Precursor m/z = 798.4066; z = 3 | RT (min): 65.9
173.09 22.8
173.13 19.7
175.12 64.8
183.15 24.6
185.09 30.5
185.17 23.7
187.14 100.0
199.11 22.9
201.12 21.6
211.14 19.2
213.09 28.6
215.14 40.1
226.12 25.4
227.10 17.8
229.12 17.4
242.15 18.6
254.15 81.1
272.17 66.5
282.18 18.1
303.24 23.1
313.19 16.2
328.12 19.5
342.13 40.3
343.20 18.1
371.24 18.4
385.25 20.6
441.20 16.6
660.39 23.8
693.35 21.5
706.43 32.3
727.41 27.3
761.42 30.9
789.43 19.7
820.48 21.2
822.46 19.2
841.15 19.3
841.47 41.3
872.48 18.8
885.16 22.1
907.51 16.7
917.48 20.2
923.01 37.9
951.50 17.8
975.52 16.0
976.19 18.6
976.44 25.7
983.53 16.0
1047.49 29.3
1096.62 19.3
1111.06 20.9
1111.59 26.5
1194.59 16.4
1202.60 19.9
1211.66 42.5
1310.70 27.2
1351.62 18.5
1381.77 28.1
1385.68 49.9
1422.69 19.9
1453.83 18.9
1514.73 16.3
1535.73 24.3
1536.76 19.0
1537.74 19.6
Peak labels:
m/z 175.12: y1
m/z 185.09: a2
m/z 213.09: b2
m/z 242.15: int AAV
m/z 272.17: y2
m/z 328.12: b3
m/z 385.25: y3
m/z 706.43: y5
m/z 820.48: y6
m/z 1096.62: y8
m/z 1211.66: y9
m/z 1310.70: y10
m/z 1381.77: y11
Hits:
* DPDTEQAALAAVDYINK[Propionyl]HLPR | 90%
Formula: C105H165N29O35; Theoretical neutral mass: 2392.2023 Da; Error: -1.8 ppm; Intensity explained: 24%; Bonds covered: 11 of 20; Protein match: Alpha-2-HS-glycoprotein (AHSG, P12763); Organism: Bos taurus; Observed mass: 2392.198 Da

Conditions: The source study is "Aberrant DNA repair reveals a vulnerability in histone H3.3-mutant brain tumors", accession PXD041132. The sample material stems from Homo sapiens. Sample conditions: strain: U2OS; material: cells (histone gel bands from total extract). The sample was digested using trypsin. Tandem mass spectra were obtained on Q Exactive HF by means of HCD fragmentation.